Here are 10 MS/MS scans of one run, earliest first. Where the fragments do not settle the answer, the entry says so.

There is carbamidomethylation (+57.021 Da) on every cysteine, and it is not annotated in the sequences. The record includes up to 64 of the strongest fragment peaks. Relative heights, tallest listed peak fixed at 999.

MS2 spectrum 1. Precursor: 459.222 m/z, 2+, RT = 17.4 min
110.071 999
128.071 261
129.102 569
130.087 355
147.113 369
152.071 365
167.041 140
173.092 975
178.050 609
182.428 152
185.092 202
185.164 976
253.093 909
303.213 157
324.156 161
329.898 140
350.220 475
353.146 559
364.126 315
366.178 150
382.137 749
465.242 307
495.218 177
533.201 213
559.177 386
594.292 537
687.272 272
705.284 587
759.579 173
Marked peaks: no assignments
Interpretation: no confident match

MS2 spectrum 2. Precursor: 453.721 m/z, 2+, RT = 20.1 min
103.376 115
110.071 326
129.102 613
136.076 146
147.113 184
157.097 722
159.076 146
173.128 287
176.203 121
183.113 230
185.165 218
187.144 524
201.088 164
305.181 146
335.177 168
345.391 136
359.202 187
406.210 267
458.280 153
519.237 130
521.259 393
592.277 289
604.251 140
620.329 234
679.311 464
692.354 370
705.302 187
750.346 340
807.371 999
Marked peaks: y1 (147.113); y3 (335.177); y4 (406.210); y6 (592.277); y7 (679.311); y8 (750.346); y9 (807.371); b2 (157.097); a2 (129.102); internal-AS (159.076); internal-EA (201.088)
Interpretation: VGASGEAMGK (99%)
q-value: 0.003
Protein: Uncharacterized protein (RvY_06028-1, A0A1D1UX43)
Location: 22-31
Taxon: Ramazzottius varieornatus

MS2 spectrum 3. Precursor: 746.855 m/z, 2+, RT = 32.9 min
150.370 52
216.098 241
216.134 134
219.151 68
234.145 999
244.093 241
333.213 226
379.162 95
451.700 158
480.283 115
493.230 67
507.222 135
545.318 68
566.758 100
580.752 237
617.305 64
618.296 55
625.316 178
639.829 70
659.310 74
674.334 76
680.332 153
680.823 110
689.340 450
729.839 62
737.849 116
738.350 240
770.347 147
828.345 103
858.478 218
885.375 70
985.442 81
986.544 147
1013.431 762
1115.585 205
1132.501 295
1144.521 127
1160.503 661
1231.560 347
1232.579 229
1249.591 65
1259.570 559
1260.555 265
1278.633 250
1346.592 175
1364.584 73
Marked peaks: y2 (234.145); y3 (333.213); y4 (480.283); y11^2 (625.316); y12^2 (689.340); b2 (244.093); b7 (828.345); b8 (885.375); b9 (1013.431); b9^2 (507.222); b10 (1160.503); b10^2 (580.752); b11 (1259.570); b12 (1346.592); y2-H2O (216.134); y11-NH3 (1232.579); y12-H2O^2 (680.332); y12-NH3^2 (680.823); a2 (216.098); a9 (985.442); a10 (1132.501); p-H2O^2 (737.849); p-NH3^2 (738.350)
Interpretation: DQPRDESGQFVSK (98%)
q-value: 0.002
Protein: Uncharacterized protein (RvY_08907-1, A0A1D1VA20)
Location: 26-38
Taxon: Ramazzottius varieornatus

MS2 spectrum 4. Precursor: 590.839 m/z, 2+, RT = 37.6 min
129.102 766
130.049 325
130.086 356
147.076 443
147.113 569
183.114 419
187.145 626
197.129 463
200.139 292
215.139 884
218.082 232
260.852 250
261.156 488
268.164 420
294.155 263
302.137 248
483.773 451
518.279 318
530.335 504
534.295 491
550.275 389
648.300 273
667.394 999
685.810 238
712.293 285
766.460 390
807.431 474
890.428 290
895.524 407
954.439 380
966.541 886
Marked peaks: y1 (147.113); y2 (261.156); y5 (530.335); y6 (667.394); y7 (766.460); y9 (966.541); y9^2 (483.773); y10^2 (534.295); b2 (215.139); b8 (807.431); y1-H2O (129.102); y1-NH3 (130.086); b2-H2O (197.129); b3-H2O (268.164); a2 (187.145); internal-VHG (294.155); internal-TAE (302.137)
Interpretation: LTAEVHGVINK (99%)
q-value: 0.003
Protein: MD-2-related lipid-recognition domain-containing protein (RvY_13241-1, A0A1D1VP34)
Location: 80-90
Taxon: Ramazzottius varieornatus

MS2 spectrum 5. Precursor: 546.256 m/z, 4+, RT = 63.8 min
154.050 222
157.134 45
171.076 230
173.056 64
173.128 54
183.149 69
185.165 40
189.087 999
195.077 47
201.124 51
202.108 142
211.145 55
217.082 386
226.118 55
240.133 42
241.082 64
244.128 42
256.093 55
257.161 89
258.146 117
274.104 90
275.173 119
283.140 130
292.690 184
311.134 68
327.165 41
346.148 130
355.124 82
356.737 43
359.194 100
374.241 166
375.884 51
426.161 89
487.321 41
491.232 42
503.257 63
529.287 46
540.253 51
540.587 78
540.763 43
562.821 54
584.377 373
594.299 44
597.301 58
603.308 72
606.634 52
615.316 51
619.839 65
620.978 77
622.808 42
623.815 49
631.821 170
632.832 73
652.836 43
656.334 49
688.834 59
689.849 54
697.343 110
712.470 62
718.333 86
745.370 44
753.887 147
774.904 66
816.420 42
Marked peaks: no assignments
Interpretation: unknown

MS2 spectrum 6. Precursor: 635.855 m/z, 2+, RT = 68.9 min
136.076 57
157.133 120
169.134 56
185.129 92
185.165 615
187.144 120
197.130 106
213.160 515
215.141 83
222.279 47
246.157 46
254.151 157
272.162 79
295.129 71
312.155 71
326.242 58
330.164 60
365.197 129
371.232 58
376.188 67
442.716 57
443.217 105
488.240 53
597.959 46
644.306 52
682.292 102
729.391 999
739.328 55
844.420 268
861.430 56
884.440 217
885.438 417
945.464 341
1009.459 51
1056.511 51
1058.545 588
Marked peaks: y6 (729.391); y6^2 (365.197); y7 (844.420); y8 (945.464); y9 (1058.545); b2 (213.160); b3 (326.242); a2 (185.165); internal-LT-CO (187.144); internal-LT-H2O (197.130); internal-LT (215.141); internal-LTD-H2O (312.155); internal-LTD (330.164)
Interpretation: LVLTDPEINTR (80%); or other (20%)

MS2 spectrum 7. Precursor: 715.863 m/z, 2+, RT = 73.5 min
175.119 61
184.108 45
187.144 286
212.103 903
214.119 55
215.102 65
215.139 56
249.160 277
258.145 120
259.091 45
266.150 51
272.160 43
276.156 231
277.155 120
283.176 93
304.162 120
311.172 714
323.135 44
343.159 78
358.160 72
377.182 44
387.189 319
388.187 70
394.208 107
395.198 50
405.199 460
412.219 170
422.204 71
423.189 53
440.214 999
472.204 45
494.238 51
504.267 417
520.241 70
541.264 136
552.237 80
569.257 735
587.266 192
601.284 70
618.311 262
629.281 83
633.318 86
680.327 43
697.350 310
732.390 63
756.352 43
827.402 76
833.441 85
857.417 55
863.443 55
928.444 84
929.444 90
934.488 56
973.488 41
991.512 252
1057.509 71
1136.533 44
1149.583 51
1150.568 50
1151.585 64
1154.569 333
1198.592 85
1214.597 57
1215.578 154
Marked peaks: y1 (175.119); y2 (304.162); y4 (520.241); y5 (633.318); y6 (732.390); y7 (833.441); y8 (934.488); y9 (991.512); y10 (1154.569); b2 (277.155); b3 (440.214); y9-H2O (973.488); b3-H2O (422.204); a2 (249.160); a3 (412.219); internal-YGTT (423.189)
Interpretation: LYYGTTVLTDER (99%)
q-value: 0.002
Protein: Ubiquitin-like domain-containing protein (RvY_07342-1, A0A1D1V4Z0)
Location: 58-69
Taxon: Ramazzottius varieornatus

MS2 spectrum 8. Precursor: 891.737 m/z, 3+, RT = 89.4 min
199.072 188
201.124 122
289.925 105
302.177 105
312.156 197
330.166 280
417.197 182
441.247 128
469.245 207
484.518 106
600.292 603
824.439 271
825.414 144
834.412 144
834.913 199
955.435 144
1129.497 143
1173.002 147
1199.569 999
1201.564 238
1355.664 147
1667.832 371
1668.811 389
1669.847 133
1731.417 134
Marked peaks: y6 (824.439); y9 (1199.569); y9^2 (600.292); y11 (1355.664); y14 (1667.832); y14^2 (834.412); b3 (330.166); b4 (417.197); y14-H2O^2 (825.414); b2-H2O (199.072); b3-H2O (312.156); internal-SL (201.124); internal-PNTGV (469.245); y14^2 13C (834.913)
Interpretation: (+42.01)-SSLSGGSSDADPNTGVPYDWEAYKK (90%)
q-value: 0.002
Protein: Cathepsin propeptide inhibitor domain-containing protein (RvY_04039-1, A0A1D1UQY2)
Location: 2-26
Taxon: Ramazzottius varieornatus

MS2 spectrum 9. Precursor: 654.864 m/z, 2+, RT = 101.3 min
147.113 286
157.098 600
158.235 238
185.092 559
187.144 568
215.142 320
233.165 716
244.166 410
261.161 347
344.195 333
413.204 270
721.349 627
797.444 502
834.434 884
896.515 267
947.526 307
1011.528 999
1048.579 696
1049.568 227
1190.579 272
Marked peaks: y1 (147.113); y2 (244.166); y6 (721.349); y7 (834.434); y8 (947.526); y9 (1048.579); b2 (261.161); b3-H2O (344.195); a2 (233.165)
Interpretation: FLTLLSENFPK (98%)
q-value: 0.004
Protein: Uncharacterized protein (RvY_08450-1, A0A1D1VBH2)
Location: 324-334
Taxon: Ramazzottius varieornatus

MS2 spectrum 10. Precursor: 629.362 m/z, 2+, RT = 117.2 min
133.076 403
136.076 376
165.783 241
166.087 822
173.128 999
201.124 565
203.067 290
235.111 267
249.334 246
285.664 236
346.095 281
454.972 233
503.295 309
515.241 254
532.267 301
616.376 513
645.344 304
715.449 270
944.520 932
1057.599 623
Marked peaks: y4 (503.295); y5 (616.376); y6 (715.449); y8 (944.520); y9 (1057.599); b2 (201.124); a2 (173.128)
Interpretation: SLLNDVLNLTR (95%)
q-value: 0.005
Protein: Uncharacterized protein (RvY_05097-1, A0A1D1UWZ1)
Location: 320-330
Taxon: Ramazzottius varieornatus

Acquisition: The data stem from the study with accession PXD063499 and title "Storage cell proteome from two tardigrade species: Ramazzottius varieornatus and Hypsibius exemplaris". Species in the dataset: Ramazzottius varieornatus and Hypsibius exemplaris. Conditions of this sample: material: storage cells; treatment: starved 48 h. Proteins were digested with trypsin. Instrument = Orbitrap Exploris 480; fragmentation = HCD.